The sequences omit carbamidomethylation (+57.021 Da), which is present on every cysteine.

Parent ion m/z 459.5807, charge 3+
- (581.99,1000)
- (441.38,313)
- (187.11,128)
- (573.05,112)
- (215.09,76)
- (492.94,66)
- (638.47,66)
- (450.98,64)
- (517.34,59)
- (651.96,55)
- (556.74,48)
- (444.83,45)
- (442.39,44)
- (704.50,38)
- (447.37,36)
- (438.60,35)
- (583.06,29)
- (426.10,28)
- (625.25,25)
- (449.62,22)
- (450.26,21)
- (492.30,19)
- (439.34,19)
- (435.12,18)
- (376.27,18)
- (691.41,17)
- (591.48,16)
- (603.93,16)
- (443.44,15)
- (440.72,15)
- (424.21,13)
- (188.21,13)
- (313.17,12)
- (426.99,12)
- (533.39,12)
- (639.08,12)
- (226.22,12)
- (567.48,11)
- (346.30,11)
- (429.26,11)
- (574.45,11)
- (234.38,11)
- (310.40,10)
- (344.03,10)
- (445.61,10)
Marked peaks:
a2	187.11
b2	215.09
y11^3	426.10
b4-18	441.38
b4-18 iso1	442.39
y9^2	517.34
y10^2	581.99
y11^2	638.47
Sequences that fit: {"TLEDQVSELKSK": "confident, 99%"}
Chemical formula: C58H101N15O23
Monoisotopic mass: 1375.7195 Da
Bonds covered: 3 of 11
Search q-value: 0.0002

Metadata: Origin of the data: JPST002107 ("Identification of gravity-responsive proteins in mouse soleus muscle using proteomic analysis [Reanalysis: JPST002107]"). Sampled organism(s): Mus musculus. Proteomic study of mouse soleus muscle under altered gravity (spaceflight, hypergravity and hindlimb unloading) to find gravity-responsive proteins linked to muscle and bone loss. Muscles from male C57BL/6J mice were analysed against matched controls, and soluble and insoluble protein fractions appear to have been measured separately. Experimental condition: strain: C57BL/6J; material: soleus muscle; treatment: hypergravity. Digestion of the proteins employed trypsin. Instrument: LTQ Orbitrap Elite. MS2 resolution: low (0.5 m/z tolerance).